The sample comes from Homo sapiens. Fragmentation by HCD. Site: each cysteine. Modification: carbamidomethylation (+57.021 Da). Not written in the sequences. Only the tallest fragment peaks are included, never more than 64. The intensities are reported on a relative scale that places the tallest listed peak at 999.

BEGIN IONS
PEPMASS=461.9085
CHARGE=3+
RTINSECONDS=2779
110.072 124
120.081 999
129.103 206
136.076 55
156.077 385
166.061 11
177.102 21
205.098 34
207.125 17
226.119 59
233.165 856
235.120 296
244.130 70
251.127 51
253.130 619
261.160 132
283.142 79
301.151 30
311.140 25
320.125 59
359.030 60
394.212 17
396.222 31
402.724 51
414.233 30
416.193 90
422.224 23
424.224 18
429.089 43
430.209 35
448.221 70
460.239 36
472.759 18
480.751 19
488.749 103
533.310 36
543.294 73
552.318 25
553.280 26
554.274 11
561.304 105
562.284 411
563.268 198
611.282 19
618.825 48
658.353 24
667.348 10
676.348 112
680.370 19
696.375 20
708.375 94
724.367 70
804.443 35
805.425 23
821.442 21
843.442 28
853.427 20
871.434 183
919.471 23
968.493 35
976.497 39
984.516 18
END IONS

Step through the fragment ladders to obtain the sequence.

A precursor at m/z 461.9085 with charge 3+ means a neutral mass of 1382.704 Da.

y series from the C-terminal end, starting value H2O + H+ (19.018):
y1 156.077: +137.059 = H
y2 253.130: +97.053 = P
y3 416.193: +163.063 = Y
y4 563.268: +147.075 = F
y5 676.348: +113.080 = L/I
y6 804.443: +128.095 = K
y7 919.471: +115.028 = D
y8 976.497: +57.026 = G
What remains between the final y ion and the whole peptide (MH+)? 407.21 = residues left unassigned

In the b series, reading runs from the N-terminus and begins at a proton (1.007):
b2 261.160: +260.153 = a gap, perhaps F + L/I
b? 708.375: +447.215 = residues left unassigned

Given the precursor mass, the b ion at 261.160 and the y ion at 976.497 break bonds that are 147.06 apart: F

Combined: (260.153 Da)FGDKLFYPH. These steps give only the mass of each gap. L is written for L/I.

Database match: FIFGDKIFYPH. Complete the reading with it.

The gap of 260.153 is FI, calculated 260.152.
Total: 1382.702 Da calculated, 1382.704 Da from the precursor.

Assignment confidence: 99%
Labelled peaks:
imm(H): 110.072
imm(F): 120.081
imm(Y): 136.076
y1: 156.077
internal-FG-CO: 177.102
internal-FG: 205.098
a2: 233.165
y2-H2O: 235.120
internal-DK: 244.130
y2: 253.130
b2: 261.160
internal-GDK: 301.151
internal-FY: 311.140
internal-FGD: 320.125
y6-NH3²⁺: 394.212
y6²⁺: 402.724
internal-GDKI: 414.233
y3: 416.193
internal-IFY: 424.224
internal-FGDK: 448.221
y7²⁺: 460.239
y8²⁺: 488.749
internal-KIFY: 552.318
y9-H2O²⁺: 553.280
y9²⁺: 562.284
y4: 563.268
y10²⁺: 618.825
y5: 676.348
b6: 708.375
y6: 804.443
y7: 919.471
y8: 976.497